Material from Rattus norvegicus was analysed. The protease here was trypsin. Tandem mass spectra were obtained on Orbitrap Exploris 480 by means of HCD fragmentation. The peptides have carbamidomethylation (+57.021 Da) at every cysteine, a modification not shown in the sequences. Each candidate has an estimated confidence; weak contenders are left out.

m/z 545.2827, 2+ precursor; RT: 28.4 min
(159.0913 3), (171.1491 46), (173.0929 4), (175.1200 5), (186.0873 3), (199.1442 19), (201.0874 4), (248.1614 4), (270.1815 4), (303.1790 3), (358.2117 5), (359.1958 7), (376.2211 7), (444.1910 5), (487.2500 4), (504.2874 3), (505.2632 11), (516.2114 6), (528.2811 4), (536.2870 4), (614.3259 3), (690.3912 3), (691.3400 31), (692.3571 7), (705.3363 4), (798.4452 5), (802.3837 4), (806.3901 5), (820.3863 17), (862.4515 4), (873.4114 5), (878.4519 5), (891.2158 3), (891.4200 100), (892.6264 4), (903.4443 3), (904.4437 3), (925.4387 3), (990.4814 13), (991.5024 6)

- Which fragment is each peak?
  immonium W	159.0913
a2	171.1491
internal-AE-CO	173.0929
b2	199.1442
internal-AE	201.0874
y2	248.1614
b3	270.1815
y3-H2O	358.2117
y3-NH3	359.1958
y3	376.2211
internal-WEQ	444.1910
y4-H2O	487.2500
y4	505.2632
internal-AEWE	516.2114
y5	691.3400
y6-H2O	802.3837
y6	820.3863
y7-H2O	873.4114
y7	891.4200
b8-H2O	925.4387
y8	990.4814

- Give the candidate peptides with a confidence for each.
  {"VVAEWEQTK": "99%"}